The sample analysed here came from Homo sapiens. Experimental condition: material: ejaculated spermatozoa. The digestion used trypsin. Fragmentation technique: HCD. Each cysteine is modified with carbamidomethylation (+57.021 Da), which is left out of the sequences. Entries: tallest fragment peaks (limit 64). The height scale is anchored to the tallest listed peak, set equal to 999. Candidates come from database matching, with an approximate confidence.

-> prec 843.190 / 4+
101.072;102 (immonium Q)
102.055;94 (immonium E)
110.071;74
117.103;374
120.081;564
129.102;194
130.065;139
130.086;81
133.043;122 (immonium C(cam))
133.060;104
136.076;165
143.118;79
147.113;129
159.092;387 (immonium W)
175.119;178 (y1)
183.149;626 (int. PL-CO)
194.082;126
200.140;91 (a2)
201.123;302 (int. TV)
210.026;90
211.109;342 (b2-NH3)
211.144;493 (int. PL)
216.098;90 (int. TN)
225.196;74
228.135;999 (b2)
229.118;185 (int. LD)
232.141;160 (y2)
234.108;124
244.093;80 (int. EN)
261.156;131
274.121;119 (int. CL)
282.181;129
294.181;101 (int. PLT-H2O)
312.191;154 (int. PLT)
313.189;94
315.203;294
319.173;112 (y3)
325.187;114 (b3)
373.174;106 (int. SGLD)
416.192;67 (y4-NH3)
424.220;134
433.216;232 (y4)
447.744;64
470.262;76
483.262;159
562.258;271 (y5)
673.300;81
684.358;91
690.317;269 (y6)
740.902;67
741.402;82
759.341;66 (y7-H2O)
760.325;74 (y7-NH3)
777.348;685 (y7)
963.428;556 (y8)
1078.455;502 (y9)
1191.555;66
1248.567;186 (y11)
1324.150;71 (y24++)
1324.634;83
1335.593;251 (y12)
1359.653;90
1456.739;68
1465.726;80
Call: VQPLTLATTNVRPGTVCLLSGLDWSQENSGR, probability 99%
Mods: only the fixed ones
Elemental formula: C144H237N43O48S
Source protein: Probable inactive serine protease 37 (PRSS37, A4D1T9)
Position in protein: 115-145
Taxon: Homo sapiens
Measured neutral mass: 3368.731 Da
Residues whose order the peaks leave open: V1-Q2, L4-A7, T8-L19, G21-L22